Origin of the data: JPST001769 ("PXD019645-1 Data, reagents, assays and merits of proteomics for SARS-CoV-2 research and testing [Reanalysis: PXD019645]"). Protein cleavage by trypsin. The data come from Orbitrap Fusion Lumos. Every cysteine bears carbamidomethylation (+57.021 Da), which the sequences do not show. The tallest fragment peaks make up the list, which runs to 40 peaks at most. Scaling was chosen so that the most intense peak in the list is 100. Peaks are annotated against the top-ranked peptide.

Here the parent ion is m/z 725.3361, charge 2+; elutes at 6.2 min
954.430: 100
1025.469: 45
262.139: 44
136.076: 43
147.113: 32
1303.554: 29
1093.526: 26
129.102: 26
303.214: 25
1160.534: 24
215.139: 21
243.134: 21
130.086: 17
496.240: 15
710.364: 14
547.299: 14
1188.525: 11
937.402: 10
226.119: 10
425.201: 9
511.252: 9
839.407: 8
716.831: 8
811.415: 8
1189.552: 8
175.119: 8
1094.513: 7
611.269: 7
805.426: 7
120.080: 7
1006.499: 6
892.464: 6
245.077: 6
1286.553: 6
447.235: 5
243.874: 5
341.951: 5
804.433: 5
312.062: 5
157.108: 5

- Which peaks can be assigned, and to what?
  {"y1 +K": 147.113, "y2 +D": 262.139, "y3 +Y": 425.201, "y4 +A": 496.240, "y5 +D": 611.269, "b4": 547.299, "b5 +Y": 710.364, "b6 +E": 839.407, "b7 +D": 954.430, "b8 +A": 1025.469, "b9 +Y": 1188.525, "b10 +D": 1303.554, "y1-H2O": 129.102, "y1-NH3": 130.086, "b7-NH3": 937.402, "a9": 1160.534, "prec-NH3++": 716.831, "ED internal": 245.077, "immonium Y": 136.076}

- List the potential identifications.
  RNYIYEDAYDK (99%)